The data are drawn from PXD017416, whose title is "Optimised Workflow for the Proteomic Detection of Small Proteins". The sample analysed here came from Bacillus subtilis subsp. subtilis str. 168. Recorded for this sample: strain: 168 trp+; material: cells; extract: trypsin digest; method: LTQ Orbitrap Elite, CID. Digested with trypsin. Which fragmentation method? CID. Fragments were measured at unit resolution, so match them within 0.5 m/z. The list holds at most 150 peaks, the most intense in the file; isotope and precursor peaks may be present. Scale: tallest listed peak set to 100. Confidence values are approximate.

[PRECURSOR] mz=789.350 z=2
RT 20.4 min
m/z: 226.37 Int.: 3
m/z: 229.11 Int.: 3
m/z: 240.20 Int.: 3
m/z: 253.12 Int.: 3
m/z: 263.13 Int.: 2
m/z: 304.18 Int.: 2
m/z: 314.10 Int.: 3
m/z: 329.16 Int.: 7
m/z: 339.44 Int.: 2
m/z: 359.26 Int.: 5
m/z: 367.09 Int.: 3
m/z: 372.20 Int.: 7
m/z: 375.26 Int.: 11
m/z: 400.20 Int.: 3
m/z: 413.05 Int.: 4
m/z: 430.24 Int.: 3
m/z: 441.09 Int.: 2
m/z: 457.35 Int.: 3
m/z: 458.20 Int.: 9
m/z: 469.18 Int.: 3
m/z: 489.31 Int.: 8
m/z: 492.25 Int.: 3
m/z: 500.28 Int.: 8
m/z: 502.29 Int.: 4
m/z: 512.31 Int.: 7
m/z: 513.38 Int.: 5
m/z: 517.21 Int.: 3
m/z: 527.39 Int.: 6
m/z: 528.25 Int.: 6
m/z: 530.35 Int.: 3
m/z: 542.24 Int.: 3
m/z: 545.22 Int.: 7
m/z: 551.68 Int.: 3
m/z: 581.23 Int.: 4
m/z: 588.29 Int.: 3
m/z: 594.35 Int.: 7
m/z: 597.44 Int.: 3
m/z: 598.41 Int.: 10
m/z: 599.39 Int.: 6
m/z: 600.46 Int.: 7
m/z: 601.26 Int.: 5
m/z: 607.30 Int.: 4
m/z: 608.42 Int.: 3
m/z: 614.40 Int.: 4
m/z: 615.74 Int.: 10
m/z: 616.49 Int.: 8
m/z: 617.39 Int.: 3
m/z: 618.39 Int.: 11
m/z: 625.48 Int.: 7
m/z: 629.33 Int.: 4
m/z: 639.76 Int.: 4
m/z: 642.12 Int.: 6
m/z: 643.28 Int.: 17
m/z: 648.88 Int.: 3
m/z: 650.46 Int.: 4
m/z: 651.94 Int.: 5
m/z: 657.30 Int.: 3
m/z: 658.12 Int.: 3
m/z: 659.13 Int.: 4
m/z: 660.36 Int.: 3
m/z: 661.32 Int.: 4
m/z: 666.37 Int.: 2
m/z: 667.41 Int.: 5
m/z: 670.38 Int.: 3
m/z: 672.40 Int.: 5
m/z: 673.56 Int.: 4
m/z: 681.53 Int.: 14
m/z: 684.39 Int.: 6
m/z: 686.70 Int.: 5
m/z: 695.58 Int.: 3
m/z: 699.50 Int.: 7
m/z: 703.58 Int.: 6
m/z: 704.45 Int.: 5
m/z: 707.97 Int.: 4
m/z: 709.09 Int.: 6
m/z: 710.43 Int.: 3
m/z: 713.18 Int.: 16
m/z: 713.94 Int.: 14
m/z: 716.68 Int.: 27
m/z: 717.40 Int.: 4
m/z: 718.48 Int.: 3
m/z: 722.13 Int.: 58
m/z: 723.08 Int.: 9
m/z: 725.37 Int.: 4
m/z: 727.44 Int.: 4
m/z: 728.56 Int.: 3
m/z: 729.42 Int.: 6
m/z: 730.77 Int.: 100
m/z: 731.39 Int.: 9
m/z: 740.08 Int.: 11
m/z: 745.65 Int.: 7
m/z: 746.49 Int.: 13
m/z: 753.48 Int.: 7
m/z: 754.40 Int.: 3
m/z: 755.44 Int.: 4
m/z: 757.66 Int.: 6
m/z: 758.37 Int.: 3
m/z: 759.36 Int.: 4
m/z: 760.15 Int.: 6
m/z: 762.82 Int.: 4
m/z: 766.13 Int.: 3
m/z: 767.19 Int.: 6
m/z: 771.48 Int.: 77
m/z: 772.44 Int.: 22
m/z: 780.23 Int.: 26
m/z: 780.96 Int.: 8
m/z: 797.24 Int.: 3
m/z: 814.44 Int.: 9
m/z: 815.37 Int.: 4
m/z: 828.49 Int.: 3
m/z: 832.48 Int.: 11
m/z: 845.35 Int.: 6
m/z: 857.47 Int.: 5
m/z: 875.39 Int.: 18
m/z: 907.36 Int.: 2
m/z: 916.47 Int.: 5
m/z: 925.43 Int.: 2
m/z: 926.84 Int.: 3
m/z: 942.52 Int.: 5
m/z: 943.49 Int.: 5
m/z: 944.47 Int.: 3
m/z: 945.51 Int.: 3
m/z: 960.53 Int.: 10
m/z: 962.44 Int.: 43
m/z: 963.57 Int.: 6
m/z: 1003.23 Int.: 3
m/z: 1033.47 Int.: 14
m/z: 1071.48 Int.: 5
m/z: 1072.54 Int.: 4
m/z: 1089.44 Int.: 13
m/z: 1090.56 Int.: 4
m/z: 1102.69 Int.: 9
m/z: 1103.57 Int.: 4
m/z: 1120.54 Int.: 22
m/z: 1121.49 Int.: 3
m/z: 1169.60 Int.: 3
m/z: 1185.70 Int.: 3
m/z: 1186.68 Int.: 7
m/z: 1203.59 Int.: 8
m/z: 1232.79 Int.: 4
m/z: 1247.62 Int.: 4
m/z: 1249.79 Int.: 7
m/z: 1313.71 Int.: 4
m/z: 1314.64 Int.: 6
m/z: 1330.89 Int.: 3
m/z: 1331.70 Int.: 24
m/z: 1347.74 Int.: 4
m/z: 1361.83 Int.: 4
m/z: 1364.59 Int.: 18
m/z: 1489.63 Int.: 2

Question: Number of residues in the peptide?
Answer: Its length is 14 residues.

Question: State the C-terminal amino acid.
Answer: Valine, symbol V.

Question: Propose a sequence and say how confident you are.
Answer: VNDESASEQENKEV
Match confidence: 99%

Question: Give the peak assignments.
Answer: 229.11 -> y2-H2O, 329.16 -> b3, 375.26 -> y3, 430.24 -> a4, 458.20 -> b4, 489.31 -> y4, 528.25 -> b5-NH3, 545.22 -> b5, 588.29 -> a6, 598.41 -> b6-H2O, 618.39 -> y5, 722.13 -> b13-H2O^2, 730.77 -> b13^2 or y13-H2O^2, 740.08 -> y13^2, 746.49 -> y6, 780.23 -> precursor-H2O^2, 814.44 -> b8-H2O, 832.48 -> b8, 857.47 -> y7-H2O, 875.39 -> y7, 943.49 -> b9-NH3, 960.53 -> b9, 962.44 -> y8, 963.57 -> y8+i, 1033.47 -> y9, 1071.48 -> b10-H2O, 1089.44 -> b10, 1090.56 -> b10+i, 1120.54 -> y10, 1121.49 -> y10+i, 1203.59 -> b11, 1314.64 -> b12-NH3, 1331.70 -> b12, 1364.59 -> y12